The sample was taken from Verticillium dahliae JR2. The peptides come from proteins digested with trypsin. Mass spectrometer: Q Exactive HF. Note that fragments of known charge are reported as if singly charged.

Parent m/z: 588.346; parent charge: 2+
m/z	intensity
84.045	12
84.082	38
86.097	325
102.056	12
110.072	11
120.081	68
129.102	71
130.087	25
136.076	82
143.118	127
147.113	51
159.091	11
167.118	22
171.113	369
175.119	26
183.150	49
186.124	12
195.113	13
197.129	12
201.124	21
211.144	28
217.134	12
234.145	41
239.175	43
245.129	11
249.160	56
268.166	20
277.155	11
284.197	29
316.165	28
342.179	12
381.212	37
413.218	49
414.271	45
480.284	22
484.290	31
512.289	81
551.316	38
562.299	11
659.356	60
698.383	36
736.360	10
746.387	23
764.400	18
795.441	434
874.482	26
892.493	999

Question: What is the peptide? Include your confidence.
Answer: VALPPFAVFSK
P(correct): 99%

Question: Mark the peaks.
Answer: 84.082 Imm-K-NH3, 86.097 Imm-L/I, 120.081 Imm-F, 129.102 y1-H2O, 130.087 y1-NH3, 143.118 a2, 147.113 y1, 167.118 int. PP-CO, 171.113 b2, 183.150 int. LP-CO, 195.113 int. PP, 211.144 int. LP, 217.134 int. PF-CO, 234.145 y2, 245.129 int. PF, 284.197 b3, 316.165 int. PFA, 342.179 int. PPF, 381.212 y3, 413.218 int. PPFA, 480.284 y4, 512.289 int. PPFAV, 551.316 y5, 562.299 int. PFAVF, 659.356 int. PPFAVF, 698.383 y6, 795.441 y7, 874.482 y8-H2O, 892.493 y8

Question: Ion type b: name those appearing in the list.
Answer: b2 and b3.

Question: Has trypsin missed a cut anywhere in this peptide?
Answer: Zero missed sites.

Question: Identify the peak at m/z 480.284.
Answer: m/z 480.284 = y4; the last 4 residues (VFSK), charge 1+.